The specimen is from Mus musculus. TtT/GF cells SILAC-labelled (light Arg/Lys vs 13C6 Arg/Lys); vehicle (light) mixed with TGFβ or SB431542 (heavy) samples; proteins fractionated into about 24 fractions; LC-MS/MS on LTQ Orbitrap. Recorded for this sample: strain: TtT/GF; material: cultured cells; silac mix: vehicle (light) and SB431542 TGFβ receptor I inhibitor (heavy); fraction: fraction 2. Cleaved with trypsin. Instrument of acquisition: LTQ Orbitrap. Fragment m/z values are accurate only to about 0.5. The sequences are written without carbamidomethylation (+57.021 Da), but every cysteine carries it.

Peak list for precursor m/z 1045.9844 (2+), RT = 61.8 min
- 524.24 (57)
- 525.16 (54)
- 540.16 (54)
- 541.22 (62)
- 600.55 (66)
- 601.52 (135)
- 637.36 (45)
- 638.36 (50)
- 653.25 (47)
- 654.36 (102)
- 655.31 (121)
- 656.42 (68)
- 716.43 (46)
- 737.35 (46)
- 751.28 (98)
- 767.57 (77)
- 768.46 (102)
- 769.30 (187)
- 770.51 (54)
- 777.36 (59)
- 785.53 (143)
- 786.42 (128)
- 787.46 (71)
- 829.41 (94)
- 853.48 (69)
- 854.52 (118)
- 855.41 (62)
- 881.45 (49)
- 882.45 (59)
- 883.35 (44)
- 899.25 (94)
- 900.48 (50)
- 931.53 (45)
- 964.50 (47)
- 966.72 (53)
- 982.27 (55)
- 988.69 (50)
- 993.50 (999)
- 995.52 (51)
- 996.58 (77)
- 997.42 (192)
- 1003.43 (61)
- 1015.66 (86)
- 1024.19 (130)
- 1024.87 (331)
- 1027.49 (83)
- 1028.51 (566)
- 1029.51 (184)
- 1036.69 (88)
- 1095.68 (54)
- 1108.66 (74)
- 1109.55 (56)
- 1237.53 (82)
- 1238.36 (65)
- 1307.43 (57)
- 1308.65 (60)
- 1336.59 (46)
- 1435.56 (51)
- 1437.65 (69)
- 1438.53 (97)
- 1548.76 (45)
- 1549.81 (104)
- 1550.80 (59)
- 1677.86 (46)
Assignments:
| m/z | ion |
|---|---|
| 769.30 | y6 |
| 655.31 | y5 |
| 751.28 | y6-H2O |
| 996.58 | y9 |
| 656.42 | y5 M+1 |
| 541.22 | y4 |
| 882.45 | y7 |
| 524.24 | y4-NH3 |
| 1095.68 | b9 |
| 638.36 | y5-NH3 |
| 964.50 | b8 |
| 637.36 | y5-H2O |
ID: K[Label:13C(6)]SITYYDSMGGINNEACR[Label:13C(6)]
Probability correct: 0.75
Precursor neutral mass: 2089.954 Da